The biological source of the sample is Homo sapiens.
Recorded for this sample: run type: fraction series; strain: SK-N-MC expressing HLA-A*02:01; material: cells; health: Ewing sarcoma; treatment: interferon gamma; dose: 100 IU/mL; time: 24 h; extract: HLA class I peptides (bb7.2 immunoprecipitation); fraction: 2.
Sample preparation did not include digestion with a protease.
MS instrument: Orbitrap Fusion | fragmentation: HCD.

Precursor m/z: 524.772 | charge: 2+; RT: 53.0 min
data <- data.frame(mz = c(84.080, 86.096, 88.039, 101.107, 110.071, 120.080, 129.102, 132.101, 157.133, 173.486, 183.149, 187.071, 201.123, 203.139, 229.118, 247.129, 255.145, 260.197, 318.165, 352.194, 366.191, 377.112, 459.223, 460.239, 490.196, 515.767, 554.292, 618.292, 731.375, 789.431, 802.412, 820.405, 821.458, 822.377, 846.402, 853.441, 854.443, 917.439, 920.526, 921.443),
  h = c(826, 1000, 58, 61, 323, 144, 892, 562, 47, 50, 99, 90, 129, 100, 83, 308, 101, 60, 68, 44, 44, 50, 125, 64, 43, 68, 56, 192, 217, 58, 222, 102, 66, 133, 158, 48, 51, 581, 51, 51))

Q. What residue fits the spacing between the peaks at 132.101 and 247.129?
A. gap=115.028; residue=aspartate (D); residue mass=115.027

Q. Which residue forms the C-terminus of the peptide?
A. L/I (leucine or isoleucine).

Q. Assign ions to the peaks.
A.
  132.101 y1 +I
  247.129 y2 +D
  318.165 y3 +A
  618.292 b5
  731.375 b6 +I
  366.191 b6++
  802.412 b7 +A
  917.439 b8 +D
  459.223 b8++
  229.118 y2-H2O
  554.292 b5-CH4SO
  853.441 b8-CH4SO
  101.107 a1
  515.767 precursor-H2O++
  187.071 internal-AD
  377.112 internal-M[+15.9949]ND
  490.196 internal-LM[+15.9949]ND
  84.080 immonium K-NH3
  86.096 immonium L/I
  88.039 immonium D
  854.443 b8-CH4SO isotope

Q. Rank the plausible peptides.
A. KLM[+15.9949]NDIADI (almost certain)

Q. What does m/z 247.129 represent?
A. m/z 247.129 is assigned as y2, that is, the last 2 residues (DI), charge 1+.

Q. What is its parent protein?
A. Serine-protein kinase ATM (ATM, Q13315), residues 810 to 818.

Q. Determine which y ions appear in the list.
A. y1, y2 and y3.

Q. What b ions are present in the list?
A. b5, b6, b7 and b8.